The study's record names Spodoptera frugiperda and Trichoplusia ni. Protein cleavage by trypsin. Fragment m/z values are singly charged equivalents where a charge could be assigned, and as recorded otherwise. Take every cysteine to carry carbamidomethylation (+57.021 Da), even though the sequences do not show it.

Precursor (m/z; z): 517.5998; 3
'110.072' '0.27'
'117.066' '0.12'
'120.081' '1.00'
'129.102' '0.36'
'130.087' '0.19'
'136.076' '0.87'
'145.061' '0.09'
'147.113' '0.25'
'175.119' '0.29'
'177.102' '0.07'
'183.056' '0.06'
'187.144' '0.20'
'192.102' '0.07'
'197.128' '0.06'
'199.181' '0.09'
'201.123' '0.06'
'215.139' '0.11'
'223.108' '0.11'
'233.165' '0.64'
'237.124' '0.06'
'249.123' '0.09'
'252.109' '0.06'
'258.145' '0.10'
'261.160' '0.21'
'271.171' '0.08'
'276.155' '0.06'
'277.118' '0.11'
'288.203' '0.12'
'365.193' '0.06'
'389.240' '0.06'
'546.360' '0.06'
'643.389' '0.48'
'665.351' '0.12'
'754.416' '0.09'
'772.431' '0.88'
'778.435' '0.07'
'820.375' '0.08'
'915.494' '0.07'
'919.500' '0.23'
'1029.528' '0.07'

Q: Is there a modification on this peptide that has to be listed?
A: No reportable modification.

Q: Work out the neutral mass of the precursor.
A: Result 1549.778 Da; calc: (m/z − 1.00728) × 3.

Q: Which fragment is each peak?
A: 120.081 is immonium F, 136.076 is immonium Y, 233.165 is int LF-CO, 129.102 is y1-H2O, 110.072 is immonium H, 147.113 is y1, 261.160 is int LF, 187.144 is int TL-CO, 130.087 is y1-NH3, 117.066 is a2, 665.351 is y5, 277.118 is int FE, 215.139 is int TL, 258.145 is y2-H2O, 145.061 is b2, 249.123 is int FE-CO, 915.494 is y7, 1029.528 is y8, 778.435 is y6, 365.193 is int LNH, 252.109 is int NH, 276.155 is y2, 197.128 is int TL-H2O, 389.240 is y3

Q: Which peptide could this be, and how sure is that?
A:
1) GSYTLNHLFELEK [99%]